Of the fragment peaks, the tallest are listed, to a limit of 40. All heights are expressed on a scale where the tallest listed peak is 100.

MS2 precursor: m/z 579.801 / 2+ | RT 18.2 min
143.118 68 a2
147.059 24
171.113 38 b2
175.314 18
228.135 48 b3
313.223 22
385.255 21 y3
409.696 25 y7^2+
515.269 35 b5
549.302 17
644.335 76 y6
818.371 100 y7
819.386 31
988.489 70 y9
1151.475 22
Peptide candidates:
1) AVGLC[+71.0371]GSDIPR (0.90)
Monoisotopic mass: 1157.5863 Da; Explained intensity: 78%; Stretches of unproven order: A1-V2, G6-D8, I9-R11

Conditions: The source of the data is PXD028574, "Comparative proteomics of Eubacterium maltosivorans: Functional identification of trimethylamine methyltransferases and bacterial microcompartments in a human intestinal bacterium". Sample species: Eubacterium maltosivorans. Experimental condition: material: cells; medium: basal medium with 2.5 g/L peptone and 2.5 g/L yeast extract; time: late exponential phase. Enzyme: trypsin. The measurements used Orbitrap Exploris 480 as the mass spectrometer and HCD for fragmentation.